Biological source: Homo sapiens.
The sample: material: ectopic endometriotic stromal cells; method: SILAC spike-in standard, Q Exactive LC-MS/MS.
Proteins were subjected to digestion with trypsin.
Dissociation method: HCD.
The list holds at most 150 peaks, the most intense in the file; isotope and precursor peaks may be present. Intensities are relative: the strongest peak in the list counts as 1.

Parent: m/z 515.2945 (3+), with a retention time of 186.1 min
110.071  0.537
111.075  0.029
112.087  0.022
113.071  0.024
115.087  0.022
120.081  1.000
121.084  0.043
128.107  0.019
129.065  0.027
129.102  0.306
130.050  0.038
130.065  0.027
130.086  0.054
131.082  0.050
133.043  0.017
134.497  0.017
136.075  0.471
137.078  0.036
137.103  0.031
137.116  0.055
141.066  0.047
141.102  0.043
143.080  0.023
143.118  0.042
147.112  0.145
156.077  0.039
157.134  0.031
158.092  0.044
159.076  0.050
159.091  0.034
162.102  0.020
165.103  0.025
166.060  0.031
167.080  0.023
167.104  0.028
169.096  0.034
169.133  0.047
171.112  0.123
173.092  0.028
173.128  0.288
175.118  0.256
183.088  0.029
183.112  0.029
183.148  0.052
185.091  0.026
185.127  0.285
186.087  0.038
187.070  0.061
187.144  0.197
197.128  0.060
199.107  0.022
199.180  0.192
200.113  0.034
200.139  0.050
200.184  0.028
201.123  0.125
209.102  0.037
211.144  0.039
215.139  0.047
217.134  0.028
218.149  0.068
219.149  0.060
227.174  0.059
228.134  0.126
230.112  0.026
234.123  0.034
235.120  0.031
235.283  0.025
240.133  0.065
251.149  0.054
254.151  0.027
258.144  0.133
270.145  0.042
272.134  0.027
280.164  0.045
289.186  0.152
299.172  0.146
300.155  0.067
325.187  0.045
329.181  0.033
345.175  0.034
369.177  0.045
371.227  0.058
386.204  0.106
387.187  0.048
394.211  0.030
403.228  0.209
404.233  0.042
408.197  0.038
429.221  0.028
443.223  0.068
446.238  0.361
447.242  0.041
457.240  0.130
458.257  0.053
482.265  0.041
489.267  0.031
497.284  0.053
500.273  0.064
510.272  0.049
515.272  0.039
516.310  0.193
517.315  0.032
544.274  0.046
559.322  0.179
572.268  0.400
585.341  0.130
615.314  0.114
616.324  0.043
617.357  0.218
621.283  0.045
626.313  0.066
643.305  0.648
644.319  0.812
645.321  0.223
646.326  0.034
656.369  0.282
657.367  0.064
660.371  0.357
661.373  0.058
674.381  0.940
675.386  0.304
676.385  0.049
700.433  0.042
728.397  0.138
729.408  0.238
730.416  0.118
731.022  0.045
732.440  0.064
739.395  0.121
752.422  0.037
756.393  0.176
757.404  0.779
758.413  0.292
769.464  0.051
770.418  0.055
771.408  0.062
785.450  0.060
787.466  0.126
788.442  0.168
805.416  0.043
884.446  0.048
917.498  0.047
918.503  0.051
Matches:
- KQ[+0.9840]SLGELIGTLNAAK - near certain, 99%
Modified residues: deamidation on Q2
Theoretical neutral mass: 1542.8617 Da
Bond coverage: 11 of 14
Species: Homo sapiens
Ion assignments: 147.11 is y1; 218.15 is y2; 289.19 is y3; 403.23 is y4; 617.36 is y6; 674.38 is y7; 787.47 is y8; 258.14 is b2; 345.18 is b3; 173.09 is b3^2+; 458.26 is b4; 644.32 is b6; 757.40 is b7; 129.10 is y1-18; 130.09 is y1-17; 200.14 is y2-18; 201.12 is y2-17; 386.20 is y4-17; 656.37 is y7-18; 329.18 is y7-17^2+; 240.13 is b2-18; 626.31 is b6-18; 739.40 is b7-18; 616.32 is a6; 729.41 is a7; 299.17 is LNA internal; 300.16 is LGE internal; 387.19 is Q[+0.9840]SLG internal; 404.23 is y4 isotope; 645.32 is b6 isotope; 646.33 is b6 2nd isotope; 657.37 is y7-18 isotope; 675.39 is y7 isotope; 676.39 is y7 2nd isotope; 730.42 is a7 isotope; 758.41 is b7 isotope